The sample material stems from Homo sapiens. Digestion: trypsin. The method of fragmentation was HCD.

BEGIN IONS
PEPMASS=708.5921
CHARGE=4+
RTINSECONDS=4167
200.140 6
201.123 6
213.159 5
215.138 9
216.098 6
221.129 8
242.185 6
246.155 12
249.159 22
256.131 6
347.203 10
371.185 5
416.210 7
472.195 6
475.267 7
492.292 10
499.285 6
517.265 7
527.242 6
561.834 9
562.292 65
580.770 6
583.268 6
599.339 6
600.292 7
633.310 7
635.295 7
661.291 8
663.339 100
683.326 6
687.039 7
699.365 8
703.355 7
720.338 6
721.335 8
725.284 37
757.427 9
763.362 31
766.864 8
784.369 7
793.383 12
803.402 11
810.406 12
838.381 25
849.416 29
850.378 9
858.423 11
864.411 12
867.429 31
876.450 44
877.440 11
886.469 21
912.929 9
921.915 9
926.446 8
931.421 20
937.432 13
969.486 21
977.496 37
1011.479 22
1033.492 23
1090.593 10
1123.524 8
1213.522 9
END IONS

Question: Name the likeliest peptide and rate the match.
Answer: LYKDDQLLDDGKTLGEC[Carbamidomethyl]GFTSQTAR (0.99)

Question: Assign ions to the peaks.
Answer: internal TL 215.14 | internal SQ 216.10 | y2+ 246.16 | a2+ 249.16 | y3+ 347.20 | y4+ 475.27 | y5+ 562.29 | b5+ 635.30 | y6+ 663.34 | b6+ 763.36 | y7-NH3+ 793.38 | y7+ 810.41 | y8-H2O+ 849.42 | b7-H2O+ 858.42 | y16++ 864.41 | y8+ 867.43 | b7+ 876.45 | y17++ 921.92 | b18++ 1011.48 | y11+ 1213.52